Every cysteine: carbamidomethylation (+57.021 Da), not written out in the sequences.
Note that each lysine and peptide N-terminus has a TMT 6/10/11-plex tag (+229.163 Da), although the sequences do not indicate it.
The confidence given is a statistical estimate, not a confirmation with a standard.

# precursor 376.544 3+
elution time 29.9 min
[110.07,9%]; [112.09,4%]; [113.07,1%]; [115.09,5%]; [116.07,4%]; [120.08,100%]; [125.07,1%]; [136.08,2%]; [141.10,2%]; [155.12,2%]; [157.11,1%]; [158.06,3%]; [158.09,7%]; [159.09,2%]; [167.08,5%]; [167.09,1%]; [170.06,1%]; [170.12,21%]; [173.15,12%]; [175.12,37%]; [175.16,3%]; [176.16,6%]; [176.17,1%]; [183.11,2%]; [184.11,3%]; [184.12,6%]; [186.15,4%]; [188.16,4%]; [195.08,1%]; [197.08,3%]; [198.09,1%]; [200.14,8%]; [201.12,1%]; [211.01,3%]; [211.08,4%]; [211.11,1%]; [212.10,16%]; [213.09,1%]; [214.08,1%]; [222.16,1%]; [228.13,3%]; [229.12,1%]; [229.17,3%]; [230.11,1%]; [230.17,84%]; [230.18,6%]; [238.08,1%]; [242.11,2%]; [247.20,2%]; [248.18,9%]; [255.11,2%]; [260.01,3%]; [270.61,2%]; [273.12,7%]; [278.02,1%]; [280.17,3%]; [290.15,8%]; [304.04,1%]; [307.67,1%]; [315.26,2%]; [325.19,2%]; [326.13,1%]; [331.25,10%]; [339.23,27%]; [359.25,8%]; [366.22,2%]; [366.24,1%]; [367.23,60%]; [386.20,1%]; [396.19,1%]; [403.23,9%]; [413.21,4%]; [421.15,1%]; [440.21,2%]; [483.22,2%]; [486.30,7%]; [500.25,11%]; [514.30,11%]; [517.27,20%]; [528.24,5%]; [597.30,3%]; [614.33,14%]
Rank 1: HFPNIDR
Confidence: very high, 99%
Mods: only the fixed ones | Bond coverage: 6 of 6 | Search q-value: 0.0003 | Measured neutral mass: 1126.610 Da | Order taken from the database: none
Ion assignments: y1 175.12; y2 290.15; y3 403.23; y4 517.27; y5 614.33; y5++ 307.67; b1 367.23; b1++ 184.12; b2 514.30; y1-H2O 157.11; y1-NH3 158.09; y2-NH3 273.12; y3-NH3 386.20; y4-NH3 500.25; y5-NH3 597.30; a1 339.23; a2 486.30; int. PN-CO 184.11; int. NI-CO 200.14; int. ID-CO 201.12; int. PN 212.10; int. NI 228.13; int. ID 229.12; int. PNI 325.19; int. PNID 440.21; imm. H 110.07; imm. R-NH3 112.09; imm. F 120.08; cleaved tag 230.17

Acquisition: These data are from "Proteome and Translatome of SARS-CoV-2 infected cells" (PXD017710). The sample analysed here came from Homo sapiens. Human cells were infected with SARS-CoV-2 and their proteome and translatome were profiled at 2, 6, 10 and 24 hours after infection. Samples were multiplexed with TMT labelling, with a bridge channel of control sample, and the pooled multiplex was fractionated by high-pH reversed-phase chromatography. Conditions of this sample: run type: fraction series; material: cells; fraction: 5. Digestion protease: trypsin. Acquisition details: instrument Q Exactive HF, fragmentation HCD.